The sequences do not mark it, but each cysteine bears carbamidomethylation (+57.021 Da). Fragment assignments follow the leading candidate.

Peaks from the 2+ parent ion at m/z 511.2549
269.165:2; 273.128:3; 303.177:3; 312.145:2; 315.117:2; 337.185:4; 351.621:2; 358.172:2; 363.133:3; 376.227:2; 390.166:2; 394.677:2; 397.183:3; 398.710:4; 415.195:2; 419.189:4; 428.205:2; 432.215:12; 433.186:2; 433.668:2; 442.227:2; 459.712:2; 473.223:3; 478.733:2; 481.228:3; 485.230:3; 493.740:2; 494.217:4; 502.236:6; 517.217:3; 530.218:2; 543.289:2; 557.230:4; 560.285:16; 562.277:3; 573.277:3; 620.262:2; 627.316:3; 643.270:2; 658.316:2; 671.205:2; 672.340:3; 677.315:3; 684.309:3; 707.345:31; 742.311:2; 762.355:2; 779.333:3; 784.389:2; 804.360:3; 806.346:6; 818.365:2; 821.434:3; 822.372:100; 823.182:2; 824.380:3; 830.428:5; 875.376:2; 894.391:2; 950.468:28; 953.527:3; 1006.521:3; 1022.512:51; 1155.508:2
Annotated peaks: 303.18: y2 | 432.22: y3 | 707.35: y5 | 822.37: y6 | 950.47: y7 | 415.20: y3-NH3 | 804.36: y6-H2O
Match: AKDFQEQR, very high
Chemical formula: C43H68N14O15
Backbone bonds with an ion: 5 of 7
Species: Flavobacterium johnsoniae
Measured neutral mass: 1020.495 Da

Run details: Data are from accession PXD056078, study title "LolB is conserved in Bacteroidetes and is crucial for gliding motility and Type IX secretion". Source species: Flavobacterium johnsoniae. The protease used was trypsin. Tandem mass spectra were obtained on timsTOF Pro.